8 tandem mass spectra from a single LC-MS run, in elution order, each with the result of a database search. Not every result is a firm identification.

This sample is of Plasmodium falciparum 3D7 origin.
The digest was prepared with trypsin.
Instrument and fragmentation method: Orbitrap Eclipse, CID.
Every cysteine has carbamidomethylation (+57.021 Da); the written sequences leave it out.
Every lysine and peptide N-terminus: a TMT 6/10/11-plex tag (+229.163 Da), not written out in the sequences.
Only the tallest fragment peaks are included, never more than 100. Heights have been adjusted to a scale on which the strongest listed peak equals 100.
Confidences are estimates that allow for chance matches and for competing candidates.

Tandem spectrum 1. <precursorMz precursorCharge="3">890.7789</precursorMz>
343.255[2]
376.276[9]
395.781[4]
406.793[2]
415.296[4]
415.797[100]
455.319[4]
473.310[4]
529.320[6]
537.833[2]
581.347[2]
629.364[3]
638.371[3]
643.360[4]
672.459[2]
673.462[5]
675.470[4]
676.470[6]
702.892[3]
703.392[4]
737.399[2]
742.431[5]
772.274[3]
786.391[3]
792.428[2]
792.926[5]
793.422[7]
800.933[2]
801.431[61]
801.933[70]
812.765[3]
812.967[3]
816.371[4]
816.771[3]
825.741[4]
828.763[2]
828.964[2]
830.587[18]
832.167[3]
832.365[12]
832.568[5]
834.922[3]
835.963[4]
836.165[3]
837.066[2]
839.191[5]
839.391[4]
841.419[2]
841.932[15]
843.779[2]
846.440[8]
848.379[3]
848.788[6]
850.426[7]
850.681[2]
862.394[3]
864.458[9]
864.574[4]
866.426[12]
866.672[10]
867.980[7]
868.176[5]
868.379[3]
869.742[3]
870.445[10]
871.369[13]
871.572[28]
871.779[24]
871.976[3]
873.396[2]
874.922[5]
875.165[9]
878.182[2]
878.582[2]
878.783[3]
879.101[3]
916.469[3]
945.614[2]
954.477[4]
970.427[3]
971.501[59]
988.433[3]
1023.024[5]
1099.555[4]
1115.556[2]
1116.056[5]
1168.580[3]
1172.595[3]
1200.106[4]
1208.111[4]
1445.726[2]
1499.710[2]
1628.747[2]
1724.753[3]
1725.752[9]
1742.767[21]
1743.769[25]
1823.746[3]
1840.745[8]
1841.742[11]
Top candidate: LGENVNDGAS(+79.97)ENSEDPKK
Probability: 0.95
Peak annotations: 415.797 -> y(3)(2+); 801.933 -> y(11)-H3PO4(2+) M+1; 801.431 -> y(11)-H3PO4(2+); 971.501 -> b(7); 1743.769 -> b(15)-H3PO4 M+1; 1742.767 -> b(15)-H3PO4; 830.587 -> y(3); 1841.742 -> b(15) M+1; 376.276 -> y(1); 1840.745 -> b(15); 850.426 -> y(11)(2+); 529.320 -> b(3); 742.431 -> b(5); 1116.056 -> y(17)-H3PO4(2+) M+1; 703.392 -> y(8)(2+) M+1; 473.310 -> y(4)(2+); 954.477 -> b(7)-NH3; 1099.555 -> b(9); 455.319 -> internal PK; 643.360 -> b(4); 1168.580 -> b(10)-H3PO4; 638.371 -> y(7)(2+); 629.364 -> y(7)-H2O(2+); 702.892 -> y(8)(2+); 786.391 -> y(9)(2+); 737.399 -> y(9)-H3PO4(2+); 841.419 -> y(11)-H2O(2+); 581.347 -> y(6)(2+); 343.255 -> b(1); 537.833 -> y(5)(2+); 1115.556 -> y(17)-H3PO4(2+); 945.614 -> y(4)

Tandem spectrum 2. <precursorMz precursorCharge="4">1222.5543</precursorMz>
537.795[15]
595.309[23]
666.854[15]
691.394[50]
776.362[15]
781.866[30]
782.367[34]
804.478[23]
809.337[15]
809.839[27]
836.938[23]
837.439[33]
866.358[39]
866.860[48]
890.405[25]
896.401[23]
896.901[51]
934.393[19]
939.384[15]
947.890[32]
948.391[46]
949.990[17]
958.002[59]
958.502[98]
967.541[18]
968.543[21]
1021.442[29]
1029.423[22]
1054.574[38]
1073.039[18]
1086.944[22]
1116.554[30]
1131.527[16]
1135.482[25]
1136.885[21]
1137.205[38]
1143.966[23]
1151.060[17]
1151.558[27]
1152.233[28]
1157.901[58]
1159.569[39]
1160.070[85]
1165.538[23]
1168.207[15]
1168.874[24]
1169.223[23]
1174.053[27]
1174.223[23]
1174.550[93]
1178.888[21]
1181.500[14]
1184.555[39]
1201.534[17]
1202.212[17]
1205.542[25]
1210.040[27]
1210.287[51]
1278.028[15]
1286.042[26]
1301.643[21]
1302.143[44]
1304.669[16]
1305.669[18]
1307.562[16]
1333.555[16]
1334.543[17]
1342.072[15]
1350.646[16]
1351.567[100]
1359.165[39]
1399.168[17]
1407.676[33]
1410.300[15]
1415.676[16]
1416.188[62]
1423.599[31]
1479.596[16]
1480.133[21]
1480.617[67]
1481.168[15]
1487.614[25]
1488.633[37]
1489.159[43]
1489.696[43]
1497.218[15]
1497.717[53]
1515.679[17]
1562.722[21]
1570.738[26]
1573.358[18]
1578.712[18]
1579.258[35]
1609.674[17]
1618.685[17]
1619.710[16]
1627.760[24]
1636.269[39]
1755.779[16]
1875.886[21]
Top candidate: DSTENNMNTDEHNYYNNGNISSNDLENNIQTNNRNNNK
Probability: 0.90
Peak annotations: 1351.567 -> b(10); 958.502 -> y(14)(2+) M+1; 1160.070 -> y(18)(2+) M+1; 1480.617 -> b(11); 958.002 -> y(14)(2+); 866.860 -> b(13)(2+) M+1; 948.391 -> b(14)(2+) M+1; 1302.143 -> y(21)(2+) M+1; 866.358 -> b(13)(2+); 1159.569 -> y(18)(2+); 837.439 -> y(12)(2+) M+1; 947.890 -> b(14)(2+); 1021.442 -> b(7); 1151.558 -> y(18)-NH3(2+) M+1; 809.839 -> b(12)(2+) M+1; 890.405 -> b(6); 1135.482 -> b(8); 836.938 -> y(12)(2+); 1029.423 -> b(15)(2+); 1301.643 -> y(21)(2+); 1334.543 -> b(10)-NH3; 1151.060 -> y(18)-NH3(2+); 1415.676 -> y(23)(2+); 1333.555 -> b(10)-H2O; 939.384 -> b(14)-NH3(2+); 1497.218 -> y(24)(2+); 776.362 -> b(5); 809.337 -> b(12)(2+)

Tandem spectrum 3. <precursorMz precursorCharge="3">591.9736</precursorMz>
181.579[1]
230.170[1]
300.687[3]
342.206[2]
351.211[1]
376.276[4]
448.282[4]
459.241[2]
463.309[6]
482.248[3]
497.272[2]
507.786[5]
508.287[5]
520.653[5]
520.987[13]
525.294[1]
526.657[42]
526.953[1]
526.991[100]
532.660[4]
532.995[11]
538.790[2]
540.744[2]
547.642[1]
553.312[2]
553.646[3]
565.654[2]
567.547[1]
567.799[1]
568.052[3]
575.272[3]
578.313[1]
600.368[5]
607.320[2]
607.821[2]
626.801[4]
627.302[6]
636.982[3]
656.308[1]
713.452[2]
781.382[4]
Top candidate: RLS(+79.97)DS(+79.97)IIHSK
Probability: 0.90
Peak annotations: 463.309 -> y(2); 600.368 -> y(3); 376.276 -> y(1); 781.382 -> b(4); 448.282 -> y(6)-H3PO4(2+); 482.248 -> b(6)-H3PO4(2+); 300.687 -> y(3)(2+); 538.790 -> b(7)-H3PO4(2+); 497.272 -> y(6)(2+); 713.452 -> y(4); 342.206 -> b(4)-H3PO4(2+); 607.821 -> b(8)-H3PO4(2+) M+1; 607.320 -> b(8)-H3PO4(2+); 230.170 -> cleaved tag; 656.308 -> b(8)(2+)

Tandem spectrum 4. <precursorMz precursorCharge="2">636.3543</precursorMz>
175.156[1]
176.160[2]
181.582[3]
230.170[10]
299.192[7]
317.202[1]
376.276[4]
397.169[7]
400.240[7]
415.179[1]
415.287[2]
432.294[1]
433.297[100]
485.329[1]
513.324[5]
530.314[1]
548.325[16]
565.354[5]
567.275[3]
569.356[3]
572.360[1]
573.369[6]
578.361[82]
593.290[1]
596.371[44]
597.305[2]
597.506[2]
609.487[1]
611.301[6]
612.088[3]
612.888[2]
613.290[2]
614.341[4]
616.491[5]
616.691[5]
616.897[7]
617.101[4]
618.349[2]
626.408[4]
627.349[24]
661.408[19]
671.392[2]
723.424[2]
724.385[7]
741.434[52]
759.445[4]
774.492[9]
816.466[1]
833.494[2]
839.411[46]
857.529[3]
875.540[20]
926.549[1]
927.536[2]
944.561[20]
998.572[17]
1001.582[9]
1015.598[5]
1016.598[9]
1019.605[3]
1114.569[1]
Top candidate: S(+79.97)TIIDGK
Probability: 0.99
Peak annotations: 433.297 -> y(2); 741.434 -> b(5)-H3PO4; 839.411 -> b(5); 627.349 -> precursor-H2O(2+); 875.540 -> y(6); 661.408 -> y(4); 548.325 -> y(3); 230.170 -> cleaved tag; 774.492 -> y(5); 724.385 -> b(4); 397.169 -> b(1); 400.240 -> b(2)-H3PO4; 611.301 -> b(3); 513.324 -> b(3)-H3PO4; 626.408 -> b(4)-H3PO4; 376.276 -> y(1); 857.529 -> y(6)-H2O; 415.287 -> y(2)-H2O; 593.290 -> b(3)-H2O; 530.314 -> y(3)-H2O

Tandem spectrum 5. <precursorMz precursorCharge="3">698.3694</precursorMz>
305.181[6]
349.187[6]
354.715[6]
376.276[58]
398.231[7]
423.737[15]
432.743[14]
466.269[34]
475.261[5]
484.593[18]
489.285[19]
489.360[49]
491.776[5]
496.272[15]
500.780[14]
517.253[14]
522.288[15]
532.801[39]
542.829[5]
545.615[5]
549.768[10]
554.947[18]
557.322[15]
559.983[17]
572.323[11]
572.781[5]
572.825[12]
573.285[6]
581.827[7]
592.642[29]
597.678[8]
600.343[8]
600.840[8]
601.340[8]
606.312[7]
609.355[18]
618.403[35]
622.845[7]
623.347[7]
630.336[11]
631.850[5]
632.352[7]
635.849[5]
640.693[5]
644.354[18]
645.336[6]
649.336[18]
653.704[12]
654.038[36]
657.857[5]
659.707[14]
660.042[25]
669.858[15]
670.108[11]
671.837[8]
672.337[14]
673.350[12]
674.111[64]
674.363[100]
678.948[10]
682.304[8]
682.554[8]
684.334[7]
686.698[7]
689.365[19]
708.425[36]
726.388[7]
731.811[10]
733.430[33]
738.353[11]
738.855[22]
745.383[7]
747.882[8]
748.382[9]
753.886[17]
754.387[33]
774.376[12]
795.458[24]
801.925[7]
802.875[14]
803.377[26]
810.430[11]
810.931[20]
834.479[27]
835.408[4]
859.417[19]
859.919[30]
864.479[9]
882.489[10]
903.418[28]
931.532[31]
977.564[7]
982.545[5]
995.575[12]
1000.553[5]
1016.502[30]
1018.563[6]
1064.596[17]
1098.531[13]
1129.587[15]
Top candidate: EHIVSSIS(+79.97)PTDELK
Probability: 0.95
Peak annotations: 376.276 -> y(1); 489.360 -> y(2); 532.801 -> b(8)-H3PO4(2+); 708.425 -> b(4); 618.403 -> y(3); 466.269 -> y(6)(2+); 733.430 -> y(4); 931.532 -> y(6); 859.919 -> b(13)(2+) M+1; 834.479 -> y(5); 803.377 -> b(12)(2+) M+1; 795.458 -> b(5); 810.931 -> b(13)-H3PO4(2+) M+1; 689.365 -> b(11)-H3PO4(2+); 859.417 -> b(13)(2+); 489.285 -> b(7)-H2O(2+); 609.355 -> b(3); 644.354 -> y(10)-H3PO4(2+); 753.886 -> b(12)-H3PO4(2+); 1064.596 -> b(8)-H3PO4; 557.322 -> y(8)-H3PO4(2+); 496.272 -> b(2); 802.875 -> b(12)(2+); 500.780 -> y(7)-H3PO4(2+); 432.743 -> b(6)-H2O(2+); 1098.531 -> y(7); 995.575 -> b(7); 810.430 -> b(13)-H3PO4(2+); 738.353 -> b(11)(2+); 882.489 -> b(6); 549.768 -> y(7)(2+); 864.479 -> b(6)-H2O; 601.340 -> y(9)-H3PO4(2+) M+1; 600.840 -> y(9)-H3PO4(2+); 671.837 -> b(10)-H2O(2+); 632.352 -> b(10)-H3PO4(2+) M+1; 684.334 -> y(10)-H2O(2+); 977.564 -> b(7)-H2O; 398.231 -> b(5)(2+); 606.312 -> y(8)(2+); 354.715 -> b(4)(2+); 573.285 -> b(8)-H2O(2+) M+1; 305.181 -> b(3)(2+); 572.781 -> b(8)-H2O(2+); 631.850 -> b(10)-H3PO4(2+); 1000.553 -> y(7)-H3PO4

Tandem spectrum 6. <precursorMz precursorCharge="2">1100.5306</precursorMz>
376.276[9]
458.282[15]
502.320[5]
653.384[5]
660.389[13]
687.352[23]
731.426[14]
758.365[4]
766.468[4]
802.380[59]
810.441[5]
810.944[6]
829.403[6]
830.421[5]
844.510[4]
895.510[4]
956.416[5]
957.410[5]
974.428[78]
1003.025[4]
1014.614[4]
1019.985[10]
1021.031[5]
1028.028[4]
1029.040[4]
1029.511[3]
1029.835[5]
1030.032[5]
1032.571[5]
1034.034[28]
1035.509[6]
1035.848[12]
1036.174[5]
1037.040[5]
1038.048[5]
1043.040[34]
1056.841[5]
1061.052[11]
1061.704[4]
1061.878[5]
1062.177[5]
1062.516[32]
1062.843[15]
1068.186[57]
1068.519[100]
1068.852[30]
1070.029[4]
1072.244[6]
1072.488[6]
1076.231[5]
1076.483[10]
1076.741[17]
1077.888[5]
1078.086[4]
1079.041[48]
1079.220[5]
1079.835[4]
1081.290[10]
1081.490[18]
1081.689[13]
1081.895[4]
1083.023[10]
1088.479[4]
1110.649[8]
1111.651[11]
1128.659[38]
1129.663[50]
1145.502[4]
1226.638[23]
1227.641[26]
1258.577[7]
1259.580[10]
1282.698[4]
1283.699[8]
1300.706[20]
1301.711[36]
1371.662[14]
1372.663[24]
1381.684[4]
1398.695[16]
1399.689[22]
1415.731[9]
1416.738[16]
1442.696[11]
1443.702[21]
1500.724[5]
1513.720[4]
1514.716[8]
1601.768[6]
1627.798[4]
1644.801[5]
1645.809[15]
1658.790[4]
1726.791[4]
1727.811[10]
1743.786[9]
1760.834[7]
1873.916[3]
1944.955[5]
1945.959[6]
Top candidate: IDNDDGDGGGLIAGTGS(+79.97)K
Probability: 0.90
Next best: IDNDDGDGGGLIAGT(+79.97)GSK (confidence 0.05)
Peak annotations under the best match: 974.428 -> b(7); 802.380 -> b(5); 1129.663 -> y(11)-H3PO4 M+1; 1128.659 -> y(11)-H3PO4; 1227.641 -> y(11) M+1; 687.352 -> b(4); 1226.638 -> y(11); 1399.689 -> y(13) M+1; 1300.706 -> y(13)-H3PO4; 1398.695 -> y(13); 458.282 -> b(2); 731.426 -> y(6)-H3PO4; 1371.662 -> b(12); 660.389 -> y(5)-H3PO4; 1442.696 -> b(13); 1259.580 -> b(11) M+1; 376.276 -> y(1); 1415.731 -> y(14)-H3PO4; 1258.577 -> b(11); 829.403 -> y(6); 957.410 -> b(7)-NH3; 502.320 -> y(3)-H3PO4; 1644.801 -> y(16)-H3PO4; 956.416 -> b(7)-H2O; 844.510 -> y(7)-H3PO4; 1088.479 -> b(9); 1513.720 -> y(14); 1145.502 -> b(10); 758.365 -> y(5); 1014.614 -> y(9)-H3PO4

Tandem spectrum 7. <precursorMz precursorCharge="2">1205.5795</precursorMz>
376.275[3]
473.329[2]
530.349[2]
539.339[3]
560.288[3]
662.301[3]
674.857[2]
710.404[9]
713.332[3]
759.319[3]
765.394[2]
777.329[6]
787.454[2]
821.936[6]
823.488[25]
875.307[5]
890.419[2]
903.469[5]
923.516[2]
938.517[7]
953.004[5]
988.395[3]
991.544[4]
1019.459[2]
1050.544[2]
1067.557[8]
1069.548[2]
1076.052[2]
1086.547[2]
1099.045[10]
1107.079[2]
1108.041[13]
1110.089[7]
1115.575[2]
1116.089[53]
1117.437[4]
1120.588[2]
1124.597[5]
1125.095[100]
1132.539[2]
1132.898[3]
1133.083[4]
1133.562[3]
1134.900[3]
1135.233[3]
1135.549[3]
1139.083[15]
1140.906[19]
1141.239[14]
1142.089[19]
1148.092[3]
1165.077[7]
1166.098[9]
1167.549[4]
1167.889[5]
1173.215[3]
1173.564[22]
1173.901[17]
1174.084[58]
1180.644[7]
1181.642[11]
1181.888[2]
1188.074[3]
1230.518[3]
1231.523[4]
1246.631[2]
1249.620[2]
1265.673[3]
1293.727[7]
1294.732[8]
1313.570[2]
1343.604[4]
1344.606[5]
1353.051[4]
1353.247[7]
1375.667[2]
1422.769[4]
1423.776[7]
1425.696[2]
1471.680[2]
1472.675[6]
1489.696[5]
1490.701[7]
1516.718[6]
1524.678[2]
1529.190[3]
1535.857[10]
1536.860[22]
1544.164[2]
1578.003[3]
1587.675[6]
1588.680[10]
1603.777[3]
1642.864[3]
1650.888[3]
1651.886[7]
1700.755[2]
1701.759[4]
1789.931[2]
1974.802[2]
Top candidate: EM(+15.99)SS(+79.97)DIEIIEDIGNYK
Probability: 0.60
Next best: EM(+15.99)S(+79.97)SDIEIIEDIGNYK (confidence 0.35)
Peak annotations under the best match: 823.488 -> y(5); 1588.680 -> b(11) M+1; 1535.857 -> y(11); 710.404 -> y(4); 1067.557 -> y(7); 1294.732 -> y(9) M+1; 1180.644 -> y(8); 1490.701 -> b(11)-H3PO4 M+1; 938.517 -> y(6); 1293.727 -> y(9); 777.329 -> b(5)-H3PO4; 1587.675 -> b(11); 875.307 -> b(5); 1344.606 -> b(9) M+1; 1489.696 -> b(11)-H3PO4; 1231.523 -> b(8) M+1; 1343.604 -> b(9); 1422.769 -> y(10); 1117.437 -> b(7); 1230.518 -> b(8); 988.395 -> b(6); 1650.888 -> y(12); 662.301 -> b(4)-H3PO4; 539.339 -> y(2); 376.275 -> y(1); 1019.459 -> b(7)-H3PO4; 1132.539 -> b(8)-H3PO4; 890.419 -> b(6)-H3PO4; 1700.755 -> b(12)

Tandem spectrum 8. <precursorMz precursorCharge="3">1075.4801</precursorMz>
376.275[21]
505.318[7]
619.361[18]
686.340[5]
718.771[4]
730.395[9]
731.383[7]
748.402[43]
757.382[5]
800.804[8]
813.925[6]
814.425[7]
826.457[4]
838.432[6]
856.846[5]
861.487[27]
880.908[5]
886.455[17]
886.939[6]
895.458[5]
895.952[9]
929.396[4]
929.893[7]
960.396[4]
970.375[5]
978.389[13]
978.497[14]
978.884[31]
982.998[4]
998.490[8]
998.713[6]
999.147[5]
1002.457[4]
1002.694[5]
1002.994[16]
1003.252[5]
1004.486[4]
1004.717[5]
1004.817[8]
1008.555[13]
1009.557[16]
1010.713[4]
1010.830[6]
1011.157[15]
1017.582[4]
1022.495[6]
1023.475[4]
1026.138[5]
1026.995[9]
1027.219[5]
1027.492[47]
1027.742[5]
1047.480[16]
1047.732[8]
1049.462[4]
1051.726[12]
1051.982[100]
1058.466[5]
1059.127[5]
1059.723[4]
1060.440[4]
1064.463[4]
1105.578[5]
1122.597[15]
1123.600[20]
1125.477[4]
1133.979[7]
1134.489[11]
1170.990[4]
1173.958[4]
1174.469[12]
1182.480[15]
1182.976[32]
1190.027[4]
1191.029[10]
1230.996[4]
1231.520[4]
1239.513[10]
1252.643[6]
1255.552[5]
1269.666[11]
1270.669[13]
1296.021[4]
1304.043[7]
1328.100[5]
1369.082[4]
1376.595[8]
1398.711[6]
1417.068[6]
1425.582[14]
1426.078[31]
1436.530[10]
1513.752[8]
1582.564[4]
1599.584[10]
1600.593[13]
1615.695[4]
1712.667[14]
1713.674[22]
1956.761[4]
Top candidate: NNNNSIS(+79.97)S(+79.97)SEYLNEFNFIENEK
Probability: 0.45
Next best: NNNNSISS(+79.97)S(+79.97)EYLNEFNFIENEK (confidence 0.25); NNNNSIS(+79.97)SS(+79.97)EYLNEFNFIENEK (confidence 0.20)
Peak annotations under the best match: 748.402 -> y(4); 861.487 -> y(5); 1713.674 -> b(12) M+1; 376.275 -> y(1); 1123.600 -> y(7) M+1; 619.361 -> y(3); 886.455 -> b(6); 1002.994 -> y(14)(2+); 1009.557 -> y(6) M+1; 1122.597 -> y(7); 1712.667 -> b(12); 1008.555 -> y(6); 1270.669 -> y(8) M+1; 1600.593 -> b(11) M+1; 1269.666 -> y(8); 1436.530 -> b(10); 1599.584 -> b(11); 730.395 -> y(4)-H2O; 505.318 -> y(2); 731.383 -> y(4)-NH3; 1252.643 -> y(8)-NH3; 1398.711 -> y(9); 686.340 -> b(4); 1105.578 -> y(7)-NH3; 1582.564 -> b(11)-NH3